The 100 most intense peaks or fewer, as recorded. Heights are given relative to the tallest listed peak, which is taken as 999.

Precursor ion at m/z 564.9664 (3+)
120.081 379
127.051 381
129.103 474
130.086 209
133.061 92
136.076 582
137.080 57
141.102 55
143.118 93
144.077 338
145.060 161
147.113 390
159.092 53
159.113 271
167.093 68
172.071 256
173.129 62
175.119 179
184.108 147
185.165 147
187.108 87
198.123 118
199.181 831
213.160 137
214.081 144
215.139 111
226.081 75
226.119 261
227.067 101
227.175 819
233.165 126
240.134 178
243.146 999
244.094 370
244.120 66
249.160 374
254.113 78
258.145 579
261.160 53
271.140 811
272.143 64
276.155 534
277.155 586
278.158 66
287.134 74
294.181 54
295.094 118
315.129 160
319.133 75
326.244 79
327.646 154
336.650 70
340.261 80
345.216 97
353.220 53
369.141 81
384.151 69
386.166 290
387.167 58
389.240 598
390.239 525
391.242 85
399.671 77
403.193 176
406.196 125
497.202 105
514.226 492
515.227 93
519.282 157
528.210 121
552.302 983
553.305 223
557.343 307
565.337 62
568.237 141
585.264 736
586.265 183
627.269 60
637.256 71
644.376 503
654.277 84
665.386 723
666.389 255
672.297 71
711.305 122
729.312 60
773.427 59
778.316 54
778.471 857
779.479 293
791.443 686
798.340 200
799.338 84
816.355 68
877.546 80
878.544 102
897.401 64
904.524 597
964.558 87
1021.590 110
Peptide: (+57.02)-NVDQASGSVLLYLEK (confidence 0.70)
Peaks accounted for: 147.113 y1, 276.155 y2, 389.240 y3, 552.302 y4, 665.386 y5, 778.471 y6, 877.546 y7, 1021.590 y9, 172.071 b1, 271.140 b2, 386.166 b3, 514.226 b4, 585.264 b5, 672.297 b6, 729.312 b7, 816.355 b8, 129.103 y1-H2O, 130.086 y1-NH3, 258.145 y2-H2O, 254.113 b2-NH3, 369.141 b3-NH3, 497.202 b4-NH3, 568.237 b5-NH3, 711.305 b7-H2O, 798.340 b8-H2O, 897.401 b9-H2O, 144.077 a1, 243.146 a2, 127.051 internal SG-H2O, 145.060 internal SG, 159.113 internal SV-CO, 185.165 internal VL-CO, 187.108 internal SV, 199.181 internal LL-CO, 213.160 internal VL, 227.175 internal LL, 244.094 internal DQ, 249.160 internal LY-CO, 277.155 internal LY, 287.134 internal QAS, 315.129 internal DQA, 326.244 internal VLL, 390.239 internal LLY, 406.196 internal YLE, 519.282 internal LYLE, 136.076 imm Y, 137.080 imm Y iso1, 272.143 b2 iso1, 278.158 internal LY iso1, 387.167 b3 iso1, 391.242 internal LLY iso1, 515.227 b4 iso1, 553.305 y4 iso1, 586.265 b5 iso1, 666.389 y5 iso1, 779.479 y6 iso1, 799.338 b8-H2O iso1

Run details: The protease here was trypsin. The spectra come from Q Exactive HF, and fragmentation was by HCD.